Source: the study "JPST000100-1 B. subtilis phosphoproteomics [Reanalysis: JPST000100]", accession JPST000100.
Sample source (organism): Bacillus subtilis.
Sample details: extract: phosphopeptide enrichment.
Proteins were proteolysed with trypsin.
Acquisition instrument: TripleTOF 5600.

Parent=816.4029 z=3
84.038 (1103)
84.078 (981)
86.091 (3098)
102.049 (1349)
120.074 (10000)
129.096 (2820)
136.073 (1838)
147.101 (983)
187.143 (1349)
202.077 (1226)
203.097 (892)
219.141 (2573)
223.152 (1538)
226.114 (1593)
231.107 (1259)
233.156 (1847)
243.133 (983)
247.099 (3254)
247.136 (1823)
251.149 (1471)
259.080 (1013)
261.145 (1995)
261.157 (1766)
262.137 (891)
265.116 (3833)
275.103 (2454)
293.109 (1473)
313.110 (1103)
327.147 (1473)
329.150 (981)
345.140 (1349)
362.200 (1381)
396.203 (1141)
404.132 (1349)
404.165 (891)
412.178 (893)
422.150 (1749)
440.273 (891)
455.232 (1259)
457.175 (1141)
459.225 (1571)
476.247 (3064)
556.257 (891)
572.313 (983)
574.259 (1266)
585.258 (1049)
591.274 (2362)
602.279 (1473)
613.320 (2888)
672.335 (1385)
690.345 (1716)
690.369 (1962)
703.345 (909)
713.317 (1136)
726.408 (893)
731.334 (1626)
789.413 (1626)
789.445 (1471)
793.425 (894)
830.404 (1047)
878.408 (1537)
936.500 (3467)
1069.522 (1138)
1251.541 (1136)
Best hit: EYEVKNETEEFLFVVDNTNK, 0.90
Mods: none; Molecular formula: C109H163N25O39; Calculated mass: 2446.1540 Da; Error: +13.4 ppm; Explained intensity: 28%; Bond coverage: 9 of 19; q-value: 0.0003; Protein: Uncharacterized protein YozC (yozC, O31848); Organism: Bacillus subtilis; Measured neutral mass: 2446.187 Da
Ions assigned: 136.073 is immonium Y | 261.157 is y2 | 265.116 is a2 | 275.103 is b2-H2O | 293.109 is b2 | 345.140 is internal NET | 362.200 is y3 | 422.150 is b3 | 459.225 is y4-NH3 | 476.247 is y4 | 591.274 is y5 | 672.335 is y6-H2O | 690.345 is y6 | 789.413 is y7 | 1069.522 is y18-NH3 2+ | 1251.541 is b10